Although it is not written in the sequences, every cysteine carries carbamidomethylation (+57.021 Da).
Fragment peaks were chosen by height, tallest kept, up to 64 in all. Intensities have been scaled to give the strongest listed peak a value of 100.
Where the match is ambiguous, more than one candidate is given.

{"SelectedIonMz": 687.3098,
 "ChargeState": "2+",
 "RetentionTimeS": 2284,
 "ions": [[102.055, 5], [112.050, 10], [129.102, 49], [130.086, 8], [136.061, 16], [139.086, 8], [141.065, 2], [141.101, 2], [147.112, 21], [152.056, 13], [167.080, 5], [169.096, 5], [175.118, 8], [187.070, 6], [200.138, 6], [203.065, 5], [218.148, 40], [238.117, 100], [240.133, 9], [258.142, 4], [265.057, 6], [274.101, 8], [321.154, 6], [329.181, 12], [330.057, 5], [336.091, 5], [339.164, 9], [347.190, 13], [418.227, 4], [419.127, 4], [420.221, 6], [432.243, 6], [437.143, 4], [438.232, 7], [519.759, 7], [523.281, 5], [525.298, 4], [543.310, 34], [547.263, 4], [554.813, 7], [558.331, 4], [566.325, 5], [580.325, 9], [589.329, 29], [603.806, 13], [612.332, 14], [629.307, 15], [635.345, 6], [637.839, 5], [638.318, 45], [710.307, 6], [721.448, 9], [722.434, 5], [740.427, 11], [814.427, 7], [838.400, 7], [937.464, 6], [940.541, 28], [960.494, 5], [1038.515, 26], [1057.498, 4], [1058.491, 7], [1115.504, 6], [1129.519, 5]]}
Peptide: S[Phospho]PATVKS[Phospho]PVEAK
Conf.: firm, 99%
Molecular formula: C53H94N14O24P2 | Calculated mass: 1372.6041 Da | Bond coverage: 10 of 11 | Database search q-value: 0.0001
Fragment assignments: 102.055 Imm-E, 129.102 y1-18, 130.086 y1-17, 141.101 internal PA-28, 147.112 y1, 167.080 b2-98, 169.096 internal PA, 200.138 y2-18, 218.148 y2, 238.117 b3-98, 265.057 b2, 329.181 y3-18, 336.091 b3, 339.164 b4-98, 347.190 y3, 419.127 b4-18, 437.143 b4, 438.232 b5-98, 519.759 y9^2+, 525.298 y5-18, 543.310 y5, 554.813 y11-98^2+, 566.325 b6-98, 603.806 y11^2+, 612.332 y6-98, 638.318 precursor-98^2+, 710.307 y6, 740.427 y7-98, 838.400 y7, 937.464 y8, 940.541 y9-98, 1038.515 y9, 1058.491 b10-98, 1129.519 b11-98

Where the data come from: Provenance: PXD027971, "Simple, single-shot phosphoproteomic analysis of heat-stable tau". Organisms in this study: Macaca mulatta and Rattus norvegicus. The protease here was trypsin. Measured on Q Exactive.